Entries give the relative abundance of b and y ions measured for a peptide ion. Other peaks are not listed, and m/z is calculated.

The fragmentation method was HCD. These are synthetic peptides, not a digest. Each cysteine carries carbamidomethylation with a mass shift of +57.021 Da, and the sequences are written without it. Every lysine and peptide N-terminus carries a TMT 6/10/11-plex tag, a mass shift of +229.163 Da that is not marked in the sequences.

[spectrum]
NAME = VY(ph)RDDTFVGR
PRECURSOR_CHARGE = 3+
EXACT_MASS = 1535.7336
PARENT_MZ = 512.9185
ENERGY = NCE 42
            Ion m/z  relative abundance               label
-----------------------------------------------------------
            175.119                 100                  y1
            232.140                  66                  y2
            329.239                  46                  b1
            331.209                  65                  y3
            364.688                  18              b3(2+)
            422.202                  39              b4(2+)
            478.277                  60                  y4
            479.715                  89              b5(2+)
            530.239                  12              b6(2+)
            572.268                  36                  b2
            579.325                  90                  y5
            603.773                   7              b7(2+)
            604.758                   9              y9(2+)
            653.308                   4              b8(2+)
            681.818                  18              b9(2+)
            694.352                  24                  y6
            809.379                  17                  y7

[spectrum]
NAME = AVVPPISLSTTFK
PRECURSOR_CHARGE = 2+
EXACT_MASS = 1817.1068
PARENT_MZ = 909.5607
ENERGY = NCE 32
            Ion m/z  relative abundance               label
-----------------------------------------------------------
            301.207                  15                  b1
            376.276                   7                  y1
            400.276                  55                  b2
            499.344                 100                  b3
            523.344                   6                  y2
            596.397                   2                  b4
            611.866                   1              y9(2+)
            624.392                   4                  y3
            660.392                  39             y10(2+)
            725.440                   4                  y4
            806.534                   2                  b6
            812.472                   6                  y5
            893.566                   1                  b7
            925.556                   2                  y6
           1012.588                   5                  y7
           1125.672                   1                  y8
           1222.724                   6                  y9
           1319.777                  46                 y10
           1418.846                   5                 y11
           1517.914                   2                 y12

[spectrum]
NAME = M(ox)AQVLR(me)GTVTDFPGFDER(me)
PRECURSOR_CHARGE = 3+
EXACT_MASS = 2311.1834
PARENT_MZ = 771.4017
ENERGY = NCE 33
            Ion m/z  relative abundance               label
-----------------------------------------------------------
            189.135                  18                  y1
            318.177                 100                  y2
            367.677                   2              y6(2+)
            377.206                   3                  b1
            479.789                   2              b6(2+)
            558.823                   2              b8(2+)
            576.301                   1                  b3
            608.358                   1              b9(2+)
            637.294                   2                  y5
            675.370                   4                  b4
            716.395                  38             b11(2+)
            734.347                  11                  y6
            788.454                   3                  b5
            789.929                   8             b12(2+)
            866.966                   2             b14(2+)
            868.952                   2             y15(2+)
            881.415                  25                  y7
            932.981                   2             y16(2+)
            940.501                   2             b15(2+)
            968.500                   8             y17(2+)
            996.442                   3                  y8
            998.014                  21             b16(2+)
           1062.535                   2             b17(2+)
           1097.490                   5                  y9
           1196.558                   2                 y10
           1354.627                   3                 y12